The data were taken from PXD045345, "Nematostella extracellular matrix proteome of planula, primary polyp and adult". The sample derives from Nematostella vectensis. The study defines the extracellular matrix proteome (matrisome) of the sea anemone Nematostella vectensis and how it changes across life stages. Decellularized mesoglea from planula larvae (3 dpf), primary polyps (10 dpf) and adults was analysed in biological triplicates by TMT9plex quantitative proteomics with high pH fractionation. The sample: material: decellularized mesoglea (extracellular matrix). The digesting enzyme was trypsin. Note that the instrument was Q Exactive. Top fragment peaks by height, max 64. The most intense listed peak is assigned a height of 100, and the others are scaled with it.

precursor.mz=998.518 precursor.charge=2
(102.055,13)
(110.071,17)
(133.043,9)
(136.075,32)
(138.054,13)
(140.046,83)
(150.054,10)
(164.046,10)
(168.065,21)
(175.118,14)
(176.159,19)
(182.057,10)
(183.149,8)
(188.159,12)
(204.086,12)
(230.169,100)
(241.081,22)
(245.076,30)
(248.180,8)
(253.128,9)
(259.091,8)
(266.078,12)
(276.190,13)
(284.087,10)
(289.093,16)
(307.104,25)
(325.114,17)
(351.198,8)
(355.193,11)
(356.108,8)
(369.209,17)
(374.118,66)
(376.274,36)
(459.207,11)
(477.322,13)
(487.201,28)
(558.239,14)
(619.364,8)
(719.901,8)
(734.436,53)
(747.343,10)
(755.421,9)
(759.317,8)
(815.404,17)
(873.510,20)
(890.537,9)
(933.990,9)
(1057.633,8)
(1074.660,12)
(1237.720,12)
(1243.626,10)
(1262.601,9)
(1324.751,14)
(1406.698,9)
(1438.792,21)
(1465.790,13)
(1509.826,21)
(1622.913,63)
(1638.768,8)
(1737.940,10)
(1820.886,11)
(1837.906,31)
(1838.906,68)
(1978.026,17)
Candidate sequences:
1. [Acetyl]-SEDLANSYAIRPNFK[TMT6plex] (prob. 99%)
Modified residues: acetylation on the N-terminus and a TMT 6/10/11-plex tag on K15; Share of listed intensity explained: 53%; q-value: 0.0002; Source protein: Tctex1 domain-containing protein 2 (NEMVEDRAFT_v1g115245, A7SEG2); Protein's organism: Nematostella vectensis; Order not fixed by the main ion series: A9-I10, P12-F14
Peak labels:
a1: 102.055
Y immonium: 136.075
cleaved tag: 230.169
b2-H2O: 241.081
int ED: 245.076
b2: 259.091
b3-H2O: 356.108
b3: 374.118
y1: 376.274
a4: 459.207
b4: 487.201
b5: 558.239
y8 2+: 619.364
y10 2+: 719.901
y4: 734.436
y11 2+: 755.421
b7: 759.317
y5-NH3: 873.510
y5: 890.537
y14 2+: 933.990
y7-NH3: 1057.633
y7: 1074.660
y8: 1237.720
b11: 1262.601
y9: 1324.751
y10: 1438.792
y11: 1509.826
y12: 1622.913
y13: 1737.940